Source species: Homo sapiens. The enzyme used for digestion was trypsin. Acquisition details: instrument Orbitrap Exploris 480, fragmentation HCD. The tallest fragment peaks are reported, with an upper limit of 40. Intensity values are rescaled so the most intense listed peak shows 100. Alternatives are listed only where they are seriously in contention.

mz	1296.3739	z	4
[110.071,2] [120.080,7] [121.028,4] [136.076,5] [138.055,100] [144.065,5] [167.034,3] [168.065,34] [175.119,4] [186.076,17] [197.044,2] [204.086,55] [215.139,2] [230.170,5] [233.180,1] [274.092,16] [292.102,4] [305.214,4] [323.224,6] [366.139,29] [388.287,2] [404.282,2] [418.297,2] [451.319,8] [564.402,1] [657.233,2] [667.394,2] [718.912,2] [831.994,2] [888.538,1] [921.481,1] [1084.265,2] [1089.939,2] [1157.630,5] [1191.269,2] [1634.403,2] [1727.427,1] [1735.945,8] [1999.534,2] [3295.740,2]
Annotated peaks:
  175.119 y1
  921.481 y8
  418.297 b1
  718.912 b10++
  831.994 b12++
  888.538 b13++
  138.055 HexNAc fragment oxonium
  144.065 HexNAc fragment oxonium
  168.065 HexNAc-2H2O oxonium
  186.076 HexNAc-H2O oxonium
  204.086 HexNAc oxonium
  274.092 NeuAc-H2O oxonium
  292.102 NeuAc oxonium
  366.139 HexHexNAc oxonium
  657.233 HexHexNAcNeuAc oxonium
  1089.939 Y0+++
  1157.630 Y1+++
  1634.403 Y0++
  1735.945 Y1++
  1999.534 Y4++
  215.139 internal LT
  110.071 immonium H
  305.214 tag ion
Match: (+304.21)-LSLHRPALEDLLLGSEAN(+1913.68)LTC(+57.02)TLTGLR via the M+1 peak
Est. probability: 0.90
PTMs: a TMTpro tag on the N-terminus, an N-glycan of composition HexNAc4Hex5NeuAc1 on N18 and carbamidomethylation on C21 | Formula: C209[13C]7H363N43[15N]2O97S | Bond coverage: 6 of 26 | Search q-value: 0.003 | Precursor neutral mass: 5181.466 Da (M+1 peak) | Order taken from the database: S2-D10, G14-L19, T20-L26